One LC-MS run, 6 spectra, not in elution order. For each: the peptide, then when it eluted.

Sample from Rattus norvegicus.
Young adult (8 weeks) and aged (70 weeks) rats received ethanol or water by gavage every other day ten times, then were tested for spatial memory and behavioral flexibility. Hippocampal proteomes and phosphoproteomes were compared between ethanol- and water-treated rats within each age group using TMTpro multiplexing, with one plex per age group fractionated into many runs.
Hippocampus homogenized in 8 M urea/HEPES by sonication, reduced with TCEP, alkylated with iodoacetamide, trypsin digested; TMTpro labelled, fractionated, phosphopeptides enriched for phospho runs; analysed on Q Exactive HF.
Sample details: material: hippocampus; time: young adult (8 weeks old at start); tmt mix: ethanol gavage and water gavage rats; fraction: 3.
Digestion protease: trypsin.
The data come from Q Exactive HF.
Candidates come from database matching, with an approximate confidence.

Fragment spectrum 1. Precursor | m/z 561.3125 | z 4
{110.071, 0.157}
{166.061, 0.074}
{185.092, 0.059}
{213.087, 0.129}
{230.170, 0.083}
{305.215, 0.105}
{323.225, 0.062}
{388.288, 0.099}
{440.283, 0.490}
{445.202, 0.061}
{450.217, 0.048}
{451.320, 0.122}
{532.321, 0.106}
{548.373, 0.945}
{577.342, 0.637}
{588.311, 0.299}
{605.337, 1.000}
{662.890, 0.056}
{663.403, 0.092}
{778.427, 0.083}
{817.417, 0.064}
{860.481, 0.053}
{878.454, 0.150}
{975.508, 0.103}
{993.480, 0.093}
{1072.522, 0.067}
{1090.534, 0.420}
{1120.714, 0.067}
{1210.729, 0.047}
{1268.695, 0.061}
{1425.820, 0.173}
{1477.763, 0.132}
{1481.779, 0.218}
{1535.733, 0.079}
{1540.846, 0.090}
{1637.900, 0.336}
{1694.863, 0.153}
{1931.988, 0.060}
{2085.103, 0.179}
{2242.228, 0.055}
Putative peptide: [+304.2071]-YHPDTNK[+304.2071]DDPK[+304.2071], 99%
Matched peaks: 110.071 imm(H), 185.092 internal PD-CO, 213.087 internal PD, 305.215 whole tag, 440.283 a1+, 451.320 y1+, 548.373 y2+, 577.342 a2+, 605.337 b2+, 662.890 y6++, 663.403 y3+, 778.427 y4+, 817.417 b4+, 860.481 internal PDTNK[+304.2071], 975.508 internal PDTNK[+304.2071]D, 1210.729 y5+, 1425.820 y7+, 1540.846 y8+, 1637.900 y9+, 1694.863 b9+, 2242.228 parent+
Eluted at 30.4 min

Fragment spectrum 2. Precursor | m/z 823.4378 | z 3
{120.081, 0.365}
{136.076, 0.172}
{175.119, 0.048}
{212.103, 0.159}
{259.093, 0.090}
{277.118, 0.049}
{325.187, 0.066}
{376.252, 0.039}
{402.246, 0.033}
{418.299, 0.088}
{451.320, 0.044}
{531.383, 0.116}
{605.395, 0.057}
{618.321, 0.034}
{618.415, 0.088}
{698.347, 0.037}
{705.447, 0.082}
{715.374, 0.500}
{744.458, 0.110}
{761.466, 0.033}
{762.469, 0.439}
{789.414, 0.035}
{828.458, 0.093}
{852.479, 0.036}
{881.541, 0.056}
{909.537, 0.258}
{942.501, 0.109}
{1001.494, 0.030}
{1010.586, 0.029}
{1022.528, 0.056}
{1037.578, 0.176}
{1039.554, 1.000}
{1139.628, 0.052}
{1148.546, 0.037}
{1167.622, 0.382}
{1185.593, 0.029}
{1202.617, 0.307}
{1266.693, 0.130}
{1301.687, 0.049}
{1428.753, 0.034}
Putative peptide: [+304.2071]-LLSSGFEEVYPNLPSEVQR, 99%
Matched peaks: 120.081 imm(F), 136.076 imm(Y), 175.119 y1+, 212.103 internal PN, 259.093 internal EE, 277.118 internal FE, 325.187 internal PNL, 402.246 y3+, 418.299 b1+, 531.383 b2+, 618.321 y5+, 618.415 b3+, 698.347 y6-NH3+, 705.447 b4+, 715.374 y6+, 744.458 b5-H2O+, 762.469 b5+, 828.458 y7+, 881.541 a6+, 909.537 b6+, 942.501 y8+, 1022.528 y9-NH3+, 1039.554 y9+, 1139.628 a8+, 1167.622 b8+, 1185.593 y10-NH3+, 1202.617 y10+, 1266.693 b9+, 1301.687 y11+
Eluted at 99.1 min

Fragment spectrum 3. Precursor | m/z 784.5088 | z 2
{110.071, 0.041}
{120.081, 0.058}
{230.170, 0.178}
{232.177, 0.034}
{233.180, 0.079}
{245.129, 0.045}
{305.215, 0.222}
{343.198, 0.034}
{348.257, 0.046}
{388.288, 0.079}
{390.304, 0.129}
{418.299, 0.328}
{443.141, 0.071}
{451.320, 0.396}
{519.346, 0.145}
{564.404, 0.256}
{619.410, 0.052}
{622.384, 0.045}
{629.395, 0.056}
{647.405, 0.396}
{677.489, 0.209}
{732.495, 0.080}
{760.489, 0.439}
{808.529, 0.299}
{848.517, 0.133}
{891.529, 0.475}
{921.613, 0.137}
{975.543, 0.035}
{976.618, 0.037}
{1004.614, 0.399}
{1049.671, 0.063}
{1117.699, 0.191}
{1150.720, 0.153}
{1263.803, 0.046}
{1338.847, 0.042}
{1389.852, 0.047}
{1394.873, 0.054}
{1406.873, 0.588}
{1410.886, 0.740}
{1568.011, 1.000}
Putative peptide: [+304.2071]-LTQIMLLK[+304.2071], 99%
Matched peaks: 305.215 whole tag, 343.198 internal TQI, 390.304 a1+, 418.299 b1+, 451.320 y1+, 519.346 b2+, 564.404 y2+, 619.410 a3+, 629.395 b3-H2O+, 647.405 b3+, 677.489 y3+, 732.495 a4+, 760.489 b4+, 808.529 y4+, 891.529 b5+, 921.613 y5+, 976.618 a6+, 1004.614 b6+, 1049.671 y6+, 1117.699 b7+, 1150.720 y7+, 1568.011 parent+
Eluted at 98.5 min

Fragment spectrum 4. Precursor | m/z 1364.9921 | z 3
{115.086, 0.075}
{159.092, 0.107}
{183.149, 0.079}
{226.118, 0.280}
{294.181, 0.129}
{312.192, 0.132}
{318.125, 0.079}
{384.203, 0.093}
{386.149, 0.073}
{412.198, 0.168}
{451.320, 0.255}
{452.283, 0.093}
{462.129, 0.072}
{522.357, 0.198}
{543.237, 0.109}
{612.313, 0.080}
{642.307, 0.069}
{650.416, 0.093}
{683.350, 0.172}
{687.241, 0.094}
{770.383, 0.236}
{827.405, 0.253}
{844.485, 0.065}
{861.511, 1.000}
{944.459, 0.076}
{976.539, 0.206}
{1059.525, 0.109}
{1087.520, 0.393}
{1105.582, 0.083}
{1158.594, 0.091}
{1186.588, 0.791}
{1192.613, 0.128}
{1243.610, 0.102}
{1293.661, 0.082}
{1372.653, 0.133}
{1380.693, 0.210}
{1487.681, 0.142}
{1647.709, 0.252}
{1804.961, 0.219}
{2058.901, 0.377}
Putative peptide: [+304.2071]-FC[+57.0215]ASGPYVGEDC[+57.0215]PQWMVPITISTSEDPNQAK[+304.2071], 99%
Matched peaks: 159.092 imm(W), 226.118 internal PQ, 294.181 internal PIT-H2O, 312.192 internal PIT, 318.125 internal WM, 386.149 internal C[+57.0215]PQ, 412.198 internal PQW, 451.320 y1+, 452.283 b1+, 462.129 internal GEDC[+57.0215], 522.357 y2+, 543.237 internal PQWM, 612.313 b2+, 642.307 internal PQWMV, 650.416 y3+, 683.350 b3+, 770.383 b4+, 827.405 b5+, 844.485 y5-NH3+, 861.511 y5+, 976.539 y6+, 1059.525 a7+, 1087.520 b7+, 1105.582 y7+, 1158.594 a8+, 1186.588 b8+, 1192.613 y8+, 1243.610 b9+, 1293.661 y9+, 1372.653 b10+, 1380.693 y10+, 1487.681 b11+, 1647.709 b12+, 1804.961 y14+, 2058.901 b15+
Eluted at 104.0 min

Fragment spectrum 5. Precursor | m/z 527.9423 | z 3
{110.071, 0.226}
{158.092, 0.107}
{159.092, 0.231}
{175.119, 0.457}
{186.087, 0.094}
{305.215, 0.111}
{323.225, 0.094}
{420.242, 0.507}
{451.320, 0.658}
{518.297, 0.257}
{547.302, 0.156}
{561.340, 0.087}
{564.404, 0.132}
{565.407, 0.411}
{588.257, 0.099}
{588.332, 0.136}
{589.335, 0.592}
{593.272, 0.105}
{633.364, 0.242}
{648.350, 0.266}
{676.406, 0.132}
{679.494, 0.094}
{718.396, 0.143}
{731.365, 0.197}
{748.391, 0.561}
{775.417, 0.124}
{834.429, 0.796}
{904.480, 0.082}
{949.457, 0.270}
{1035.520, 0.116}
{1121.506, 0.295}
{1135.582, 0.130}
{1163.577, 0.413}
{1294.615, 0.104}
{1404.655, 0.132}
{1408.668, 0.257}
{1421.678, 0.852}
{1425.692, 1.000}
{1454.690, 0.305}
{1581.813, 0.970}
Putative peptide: [+304.2071]-RGDDWTQMLR, 99%
Matched peaks: 158.092 y1-NH3+, 159.092 imm(W), 175.119 y1+, 305.215 whole tag, 547.302 y4+, 633.364 b3+, 648.350 y5+, 731.365 b4-NH3+, 748.391 b4+, 834.429 y6+, 949.457 y7+, 1035.520 b6+, 1121.506 y9+, 1135.582 a7+, 1163.577 b7+, 1294.615 b8+, 1581.813 parent+
Eluted at 63.8 min

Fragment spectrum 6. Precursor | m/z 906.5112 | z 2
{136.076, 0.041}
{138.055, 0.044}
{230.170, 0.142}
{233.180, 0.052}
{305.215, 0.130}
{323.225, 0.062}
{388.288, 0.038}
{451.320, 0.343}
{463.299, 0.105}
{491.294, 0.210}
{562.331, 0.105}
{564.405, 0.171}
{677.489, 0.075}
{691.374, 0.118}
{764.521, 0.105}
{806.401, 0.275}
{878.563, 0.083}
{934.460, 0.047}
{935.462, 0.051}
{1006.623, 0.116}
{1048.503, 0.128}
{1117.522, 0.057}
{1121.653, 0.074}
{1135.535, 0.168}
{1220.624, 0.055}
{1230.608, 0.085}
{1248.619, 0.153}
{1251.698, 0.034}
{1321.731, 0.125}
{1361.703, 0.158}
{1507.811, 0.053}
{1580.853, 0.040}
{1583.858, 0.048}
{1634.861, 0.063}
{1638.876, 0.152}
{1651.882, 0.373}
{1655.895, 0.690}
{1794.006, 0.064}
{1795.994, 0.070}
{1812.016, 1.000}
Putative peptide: [+304.2071]-WAEDQNSLLK[+304.2071], 99%
Matched peaks: 305.215 whole tag, 451.320 y1+, 463.299 a1+, 491.294 b1+, 562.331 b2+, 564.405 y2+, 677.489 y3+, 691.374 b3+, 764.521 y4+, 806.401 b4+, 878.563 y5+, 934.460 b5+, 935.462 b5+ iso1, 1006.623 y6+, 1048.503 b6+, 1117.522 b7-H2O+, 1121.653 y7+, 1135.535 b7+, 1220.624 a8+, 1230.608 b8-H2O+, 1248.619 b8+, 1321.731 y9+, 1361.703 b9+, 1812.016 parent+
Eluted at 80.0 min